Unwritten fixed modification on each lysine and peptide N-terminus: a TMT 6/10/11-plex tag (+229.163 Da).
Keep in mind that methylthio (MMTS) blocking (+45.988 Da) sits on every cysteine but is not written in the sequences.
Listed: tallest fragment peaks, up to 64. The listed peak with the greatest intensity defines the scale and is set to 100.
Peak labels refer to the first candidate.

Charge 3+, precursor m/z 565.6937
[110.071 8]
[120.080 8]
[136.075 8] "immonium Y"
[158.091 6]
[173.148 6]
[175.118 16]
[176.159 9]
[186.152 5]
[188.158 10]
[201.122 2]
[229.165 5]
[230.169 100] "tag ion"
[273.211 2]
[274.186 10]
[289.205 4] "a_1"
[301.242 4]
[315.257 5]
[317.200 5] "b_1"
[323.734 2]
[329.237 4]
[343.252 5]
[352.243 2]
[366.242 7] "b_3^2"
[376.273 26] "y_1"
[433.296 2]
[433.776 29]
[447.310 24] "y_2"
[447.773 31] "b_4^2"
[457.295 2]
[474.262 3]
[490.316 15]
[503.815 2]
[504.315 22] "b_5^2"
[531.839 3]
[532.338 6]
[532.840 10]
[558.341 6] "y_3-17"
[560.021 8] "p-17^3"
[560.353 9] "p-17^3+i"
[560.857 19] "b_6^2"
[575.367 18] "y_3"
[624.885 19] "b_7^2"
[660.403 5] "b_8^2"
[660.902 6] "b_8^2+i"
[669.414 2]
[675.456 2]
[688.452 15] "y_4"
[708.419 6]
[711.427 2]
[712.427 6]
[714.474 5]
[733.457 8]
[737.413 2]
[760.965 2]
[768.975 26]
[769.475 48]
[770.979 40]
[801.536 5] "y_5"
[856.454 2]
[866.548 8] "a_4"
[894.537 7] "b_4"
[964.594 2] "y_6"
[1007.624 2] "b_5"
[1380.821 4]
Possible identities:
1. SKGYILQAK - 99%
Mass error: -6.3 ppm | Order taken from the database: K2-G3

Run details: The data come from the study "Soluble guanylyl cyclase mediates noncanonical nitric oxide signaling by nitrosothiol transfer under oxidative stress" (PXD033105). Organisms in this study: Mus musculus and Rattus norvegicus. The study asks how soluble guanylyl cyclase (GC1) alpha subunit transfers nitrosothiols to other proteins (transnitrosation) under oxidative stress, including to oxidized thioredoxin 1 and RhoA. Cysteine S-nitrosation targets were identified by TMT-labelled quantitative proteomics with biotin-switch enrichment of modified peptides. The digestion used trypsin. Instrument for these spectra: Q Exactive HF.